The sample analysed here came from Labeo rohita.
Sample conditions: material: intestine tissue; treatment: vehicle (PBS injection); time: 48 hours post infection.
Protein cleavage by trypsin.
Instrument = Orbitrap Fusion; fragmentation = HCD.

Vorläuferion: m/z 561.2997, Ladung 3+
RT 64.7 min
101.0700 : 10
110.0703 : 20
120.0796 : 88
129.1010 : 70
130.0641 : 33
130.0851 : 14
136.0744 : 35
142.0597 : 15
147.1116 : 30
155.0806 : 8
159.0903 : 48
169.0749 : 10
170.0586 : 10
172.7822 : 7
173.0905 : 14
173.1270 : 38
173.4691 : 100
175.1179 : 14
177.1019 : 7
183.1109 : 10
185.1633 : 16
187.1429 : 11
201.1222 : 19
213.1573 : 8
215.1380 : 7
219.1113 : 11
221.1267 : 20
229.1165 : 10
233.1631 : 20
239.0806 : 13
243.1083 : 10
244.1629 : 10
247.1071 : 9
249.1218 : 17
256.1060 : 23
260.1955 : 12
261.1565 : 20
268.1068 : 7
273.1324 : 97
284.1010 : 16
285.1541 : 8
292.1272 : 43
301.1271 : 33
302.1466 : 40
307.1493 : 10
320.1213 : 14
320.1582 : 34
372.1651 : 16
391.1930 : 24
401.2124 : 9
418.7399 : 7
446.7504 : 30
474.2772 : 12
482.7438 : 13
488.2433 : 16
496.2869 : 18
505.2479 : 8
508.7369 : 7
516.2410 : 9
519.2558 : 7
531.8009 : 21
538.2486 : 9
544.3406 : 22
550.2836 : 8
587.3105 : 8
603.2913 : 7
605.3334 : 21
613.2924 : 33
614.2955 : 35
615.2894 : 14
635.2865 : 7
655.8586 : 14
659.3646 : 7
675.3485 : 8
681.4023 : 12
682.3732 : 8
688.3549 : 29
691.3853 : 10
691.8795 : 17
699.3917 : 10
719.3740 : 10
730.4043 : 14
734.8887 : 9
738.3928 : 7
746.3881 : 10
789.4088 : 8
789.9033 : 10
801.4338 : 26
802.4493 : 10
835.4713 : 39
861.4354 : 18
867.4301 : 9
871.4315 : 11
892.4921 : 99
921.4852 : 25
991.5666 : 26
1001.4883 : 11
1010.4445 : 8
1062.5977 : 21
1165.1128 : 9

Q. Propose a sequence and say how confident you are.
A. {"NWATFAVGPGHGVQLK": "99%"}

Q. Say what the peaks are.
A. {"147.1116": "y(1)+", "260.1955": "y(2)+", "244.1629": "y(4)++", "544.3406": "y(5)+", "681.4023": "y(6)+", "835.4713": "y(8)+", "892.4921": "y(9)+", "446.7504": "y(9)++", "991.5666": "y(10)+", "496.2869": "y(10)++", "1062.5977": "y(11)+", "531.8009": "y(11)++", "605.3334": "y(12)++", "655.8586": "y(13)++", "691.3853": "y(14)++", "301.1271": "b(2)+", "372.1651": "b(3)+", "1001.4883": "b(10)+", "129.1010": "y(1)-H2O+", "130.0851": "y(1)-NH3+", "682.3732": "y(14)-H2O++", "284.1010": "b(2)-NH3+", "273.1324": "a(2)+", "285.1541": "int(GVQ)", "302.1466": "int(ATF-H2O)", "320.1582": "int(ATF)", "391.1930": "int(ATFA)", "101.0700": "imm(Q)", "110.0703": "imm(H)", "120.0796": "imm(F)", "159.0903": "imm(W)"}